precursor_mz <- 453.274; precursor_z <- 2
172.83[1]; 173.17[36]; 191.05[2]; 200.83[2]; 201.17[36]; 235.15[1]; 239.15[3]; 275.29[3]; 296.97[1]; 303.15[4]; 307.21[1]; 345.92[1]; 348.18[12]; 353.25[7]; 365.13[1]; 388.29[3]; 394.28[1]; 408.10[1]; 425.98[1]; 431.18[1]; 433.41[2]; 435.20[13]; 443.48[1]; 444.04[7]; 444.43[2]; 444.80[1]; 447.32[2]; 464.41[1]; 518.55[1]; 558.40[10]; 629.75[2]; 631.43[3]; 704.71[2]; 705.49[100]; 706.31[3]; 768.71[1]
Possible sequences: {"SLFGLLGAK": "98%"}
Elemental formula: C43H72N10O11
Calculated mass: 904.5382 Da
Share of listed intensity explained: 79%
Protein match: Uncharacterized protein (AB1Y20_004223, A0AB34J9V0)
Residues: 480-488
Organism: Prymnesium parvum
Observed mass: 904.533 Da
Order not fixed by the main ion series: S1-L2, G4-L5, G7-K9
Peaks accounted for:
173.17	a2
201.17	b2
275.29	y3
348.18	b3
353.25	y7++
388.29	y4
558.40	y6
631.43	b6
705.49	y7
706.31	y7 isotope

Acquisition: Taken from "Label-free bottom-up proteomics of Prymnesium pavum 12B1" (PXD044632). The specimen is from Prymnesium parvum. Sample details: strain: 12B1; material: lyophilized cell pellet; extract: tryptic peptides (urea/SDS lysate). Digestion of the proteins employed trypsin. Fragment spectra were generated by CID and measured on Orbitrap Fusion. Fragments were measured at unit resolution, so match them within 0.5 m/z.